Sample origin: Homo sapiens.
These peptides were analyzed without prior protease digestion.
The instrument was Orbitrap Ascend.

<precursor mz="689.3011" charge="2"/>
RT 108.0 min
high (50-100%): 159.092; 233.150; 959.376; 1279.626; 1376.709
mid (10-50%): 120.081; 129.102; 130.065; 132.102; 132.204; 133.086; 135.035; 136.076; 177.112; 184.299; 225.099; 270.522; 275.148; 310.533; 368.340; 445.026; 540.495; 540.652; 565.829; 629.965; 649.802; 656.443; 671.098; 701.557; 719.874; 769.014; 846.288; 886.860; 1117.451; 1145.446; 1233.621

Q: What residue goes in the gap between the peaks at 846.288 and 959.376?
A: That is a gap of 113.088, so it matches leucine or isoleucine (L/I) (residue mass 113.084).

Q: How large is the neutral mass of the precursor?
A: The expression (m/z − 1.00728) × 2 evaluates to 1376.588 Da.

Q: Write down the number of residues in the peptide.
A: The peptide has 11 residues.

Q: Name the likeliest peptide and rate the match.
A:
- SHFDDDELWTL: 0.99

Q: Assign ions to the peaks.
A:
120.081,imm(F)
132.102,y1
159.092,imm(W)
225.099,b2
233.150,y2
846.288,b7
959.376,b8
1145.446,b9